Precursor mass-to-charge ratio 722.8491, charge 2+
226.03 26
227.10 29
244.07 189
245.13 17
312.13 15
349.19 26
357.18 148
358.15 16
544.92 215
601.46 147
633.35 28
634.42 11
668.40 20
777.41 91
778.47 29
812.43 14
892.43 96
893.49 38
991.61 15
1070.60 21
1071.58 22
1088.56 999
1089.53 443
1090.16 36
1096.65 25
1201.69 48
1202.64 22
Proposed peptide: DQIPVDGSGNISDK
ID confidence: secure, 99%
Theoretical neutral mass: 1443.6842 Da; Precursor error: -0.3 ppm; Explained intensity: 97%; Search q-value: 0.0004; Protein match: Uncharacterized protein (mhp493, Q600G2); Organism: Mesomycoplasma hyopneumoniae; Observed mass: 1443.684 Da; Residues the ladder does not order: D1-Q2, P4-V5, G7-S8, G9-I11, S12-K14
Fragment matches: {"b2-H2O": 226.03, "b2-NH3": 227.10, "b2": 244.07, "y3": 349.19, "b3": 357.18, "b3 M+1": 358.15, "y11++": 544.92, "y12++": 601.46, "y6": 633.35, "y6 M+1": 634.42, "b6": 668.40, "y8": 777.41, "y8 M+1": 778.47, "b8": 812.43, "y9": 892.43, "y9 M+1": 893.49, "y11-H2O": 1070.60, "y11-NH3": 1071.58, "y11": 1088.56, "y11 M+1": 1089.53, "b11": 1096.65, "y12": 1201.69, "y12 M+1": 1202.64}

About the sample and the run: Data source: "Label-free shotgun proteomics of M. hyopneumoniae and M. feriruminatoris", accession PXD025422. Species in the dataset: Mesomycoplasma hyopneumoniae 232 and Mycoplasma feriruminatoris. Sample conditions: strain: 232; material: cells; medium: Hayflick medium without glucose with 0.5% sodium pyruvate; time: 48 h growth. Digestion was done with trypsin. The fragmentation method was CID, and the measurements were made on LTQ Orbitrap Velos. MS2 resolution: low (0.5 m/z tolerance).